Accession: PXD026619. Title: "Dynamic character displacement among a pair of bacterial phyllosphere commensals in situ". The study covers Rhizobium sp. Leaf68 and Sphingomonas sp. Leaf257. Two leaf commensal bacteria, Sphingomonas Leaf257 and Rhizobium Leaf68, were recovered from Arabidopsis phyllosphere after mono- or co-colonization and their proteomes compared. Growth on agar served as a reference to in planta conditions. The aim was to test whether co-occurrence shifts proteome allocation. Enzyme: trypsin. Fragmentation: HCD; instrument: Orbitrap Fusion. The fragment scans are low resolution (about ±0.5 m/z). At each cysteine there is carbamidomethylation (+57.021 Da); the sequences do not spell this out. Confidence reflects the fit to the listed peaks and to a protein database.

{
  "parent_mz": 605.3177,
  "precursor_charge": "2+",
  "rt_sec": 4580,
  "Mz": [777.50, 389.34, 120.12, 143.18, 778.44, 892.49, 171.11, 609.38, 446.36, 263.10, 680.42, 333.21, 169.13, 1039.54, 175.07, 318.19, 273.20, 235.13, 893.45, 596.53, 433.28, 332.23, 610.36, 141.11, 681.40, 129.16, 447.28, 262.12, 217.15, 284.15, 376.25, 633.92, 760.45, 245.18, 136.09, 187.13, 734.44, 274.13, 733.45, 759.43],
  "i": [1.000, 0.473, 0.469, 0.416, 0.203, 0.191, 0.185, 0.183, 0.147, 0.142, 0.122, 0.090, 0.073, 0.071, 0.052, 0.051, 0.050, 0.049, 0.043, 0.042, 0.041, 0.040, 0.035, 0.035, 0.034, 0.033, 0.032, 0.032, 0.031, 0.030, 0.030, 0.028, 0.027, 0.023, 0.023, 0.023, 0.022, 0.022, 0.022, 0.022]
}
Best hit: GLFDPAYIASR
Confidence: firm
Theoretical neutral mass: 1208.6190 Da; Backbone bonds with an ion: 9 of 10; Neutral mass: 1208.621 Da; Residues whose order the peaks leave open: G1-L2
Interpreted peaks:
  120.12 immonium F
  136.09 immonium Y
  143.18 a(2)
  171.11 b(2)
  175.07 y(1)
  245.18 y(2)-NH3
  262.12 y(2)
  318.19 b(3)
  333.21 y(3)
  389.34 y(7)++
  433.28 b(4)
  446.36 y(4)
  447.28 y(4) iso1
  596.53 precursor-H2O++
  609.38 y(5)
  610.36 y(5) iso1
  680.42 y(6)
  681.40 y(6) iso1
  759.43 y(7)-H2O
  760.45 y(7)-NH3
  777.50 y(7)
  778.44 y(7) iso1
  892.49 y(8)
  893.45 y(8) iso1
  1039.54 y(9)